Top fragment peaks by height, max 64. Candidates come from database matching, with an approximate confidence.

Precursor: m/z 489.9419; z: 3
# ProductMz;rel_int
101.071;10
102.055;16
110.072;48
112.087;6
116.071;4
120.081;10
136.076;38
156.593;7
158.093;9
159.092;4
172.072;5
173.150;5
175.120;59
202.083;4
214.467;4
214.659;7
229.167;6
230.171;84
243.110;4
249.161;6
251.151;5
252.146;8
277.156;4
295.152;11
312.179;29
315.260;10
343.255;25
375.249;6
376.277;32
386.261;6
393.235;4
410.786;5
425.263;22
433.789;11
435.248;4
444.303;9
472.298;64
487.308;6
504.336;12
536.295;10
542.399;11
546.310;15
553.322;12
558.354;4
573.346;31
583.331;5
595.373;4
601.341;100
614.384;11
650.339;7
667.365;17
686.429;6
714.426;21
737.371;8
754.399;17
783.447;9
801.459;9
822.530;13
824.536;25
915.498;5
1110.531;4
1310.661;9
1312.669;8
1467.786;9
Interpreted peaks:
175.12  y1
312.18  y2
156.59  y2++
425.26  y3
553.32  y4
667.37  y5
754.40  y6
343.26  b1
472.30  b2
601.34  b3
714.43  b4
801.46  b5
915.50  b6
158.09  y1-NH3
295.15  y2-NH3
536.30  y4-NH3
650.34  y5-NH3
737.37  y6-NH3
583.33  b3-H2O
783.45  b5-H2O
315.26  a1
444.30  a2
573.35  a3
686.43  a4
202.08  internal SN
243.11  internal NQ
251.15  internal LH
101.07  immonium Q
102.06  immonium E
110.07  immonium H
112.09  immonium R-NH3
230.17  intact tag
First choice: (+229.16)-LEELSNQLHR
ID confidence: confident, 99%
Lower-ranked matches: nothing close
Elemental formula: C60[13C]4H107N18[15N]O20 | Precursor error: -0.4 ppm | Intensity explained: 69% | Bonds covered: 9 of 9

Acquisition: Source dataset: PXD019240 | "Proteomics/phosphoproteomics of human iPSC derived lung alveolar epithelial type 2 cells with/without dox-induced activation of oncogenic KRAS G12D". Species sampled: Homo sapiens. The digest was prepared with trypsin. MS instrument: Q Exactive HF-X. Processing: isotope clusters collapsed and converted to charge 1; other peaks left as measured.